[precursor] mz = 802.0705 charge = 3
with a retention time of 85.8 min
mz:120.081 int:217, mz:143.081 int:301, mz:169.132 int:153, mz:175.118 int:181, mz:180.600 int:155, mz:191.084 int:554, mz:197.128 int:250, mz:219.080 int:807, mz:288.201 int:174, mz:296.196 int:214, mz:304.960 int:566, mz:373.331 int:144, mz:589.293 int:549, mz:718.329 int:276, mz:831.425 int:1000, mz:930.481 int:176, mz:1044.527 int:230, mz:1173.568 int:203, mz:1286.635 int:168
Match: SMVTAGFEPVVIENVLEGDELR
Reliability: 90%
PTMs: none | Theoretical neutral mass: 2403.1992 Da | Error: -4.0 ppm | Source protein: O-phosphoseryl-tRNA(Sec) selenium transferase (Sepsecs, Q6P6M7) | Protein positions: 178-199 | Precursor neutral mass: 2403.190 Da | Order taken from the database: S1-M2, V3-V11, G18-E20
Fragment assignments: 120.081 immonium F; 169.132 internal PV-CO; 175.118 y1; 191.084 a2; 197.128 internal PV; 219.080 b2; 288.201 y2; 296.196 internal PVV; 589.293 y5; 718.329 y6; 831.425 y7; 930.481 y8; 1044.527 y9; 1173.568 y10; 1286.635 y11

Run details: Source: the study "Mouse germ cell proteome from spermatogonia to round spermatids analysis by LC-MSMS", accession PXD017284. The sample was sourced from Mus musculus. Recorded for this sample: material: male germ cells; fraction: fraction 2. Digestion: trypsin. The spectra come from Q Exactive HF, and fragmentation was by HCD.